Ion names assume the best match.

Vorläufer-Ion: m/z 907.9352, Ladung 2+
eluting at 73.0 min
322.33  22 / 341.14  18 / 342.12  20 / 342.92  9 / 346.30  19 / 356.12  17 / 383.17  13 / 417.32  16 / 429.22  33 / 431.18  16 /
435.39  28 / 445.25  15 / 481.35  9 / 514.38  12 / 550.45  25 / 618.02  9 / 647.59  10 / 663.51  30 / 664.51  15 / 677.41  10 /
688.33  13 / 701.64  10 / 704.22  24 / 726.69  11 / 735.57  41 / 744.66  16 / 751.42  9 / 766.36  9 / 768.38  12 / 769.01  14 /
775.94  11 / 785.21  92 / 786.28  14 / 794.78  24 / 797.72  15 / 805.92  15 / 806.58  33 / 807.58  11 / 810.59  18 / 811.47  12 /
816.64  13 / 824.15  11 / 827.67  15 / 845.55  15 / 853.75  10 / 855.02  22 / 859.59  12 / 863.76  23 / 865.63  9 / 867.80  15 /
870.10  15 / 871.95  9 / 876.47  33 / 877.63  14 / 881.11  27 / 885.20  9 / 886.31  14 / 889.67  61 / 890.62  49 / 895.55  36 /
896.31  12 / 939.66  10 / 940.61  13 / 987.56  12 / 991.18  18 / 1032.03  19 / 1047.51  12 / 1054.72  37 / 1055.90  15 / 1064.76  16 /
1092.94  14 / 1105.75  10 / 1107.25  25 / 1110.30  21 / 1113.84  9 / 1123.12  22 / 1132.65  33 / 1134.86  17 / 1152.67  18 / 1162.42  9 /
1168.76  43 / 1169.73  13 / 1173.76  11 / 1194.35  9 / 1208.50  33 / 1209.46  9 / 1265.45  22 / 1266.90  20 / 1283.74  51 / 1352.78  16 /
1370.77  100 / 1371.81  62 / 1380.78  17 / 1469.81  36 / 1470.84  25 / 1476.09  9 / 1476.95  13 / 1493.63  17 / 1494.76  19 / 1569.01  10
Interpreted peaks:
322.33,y2
435.39,y3
550.45,y4
663.51,y5
810.59,y6
939.66,y7
1054.72,y8
1168.76,y9
1283.74,y10
1370.77,y11
1469.81,y12
735.57,y12++
1569.01,y13
785.21,y13++
346.30,b3
647.59,b6
876.47,b8
1152.67,b10
1380.78,b12
514.38,b5-H2O
987.56,b9-H2O
1352.78,a12 or y11-H2O
664.51,y5 iso1
811.47,y6 iso1
877.63,b8 iso1
1055.90,y8 iso1
1169.73,y9 iso1
1371.81,y11 iso1
1470.84,y12 iso1
Call: VFVVSDNDEM[+15.9949]LDIFR
Posterior probability: 0.99
Theoretical neutral mass: 1813.8557 Da | Mass error: +0.1 ppm | Explained intensity: 41% | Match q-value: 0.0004 | Measured neutral mass: 1813.856 Da | Order taken from the database: V1-F2, F14-R15

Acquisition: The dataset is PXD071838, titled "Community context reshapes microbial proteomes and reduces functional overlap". Peptides were generated by digestion with trypsin. Fragmentation | CID. Fragment m/z values are accurate only to about 0.5.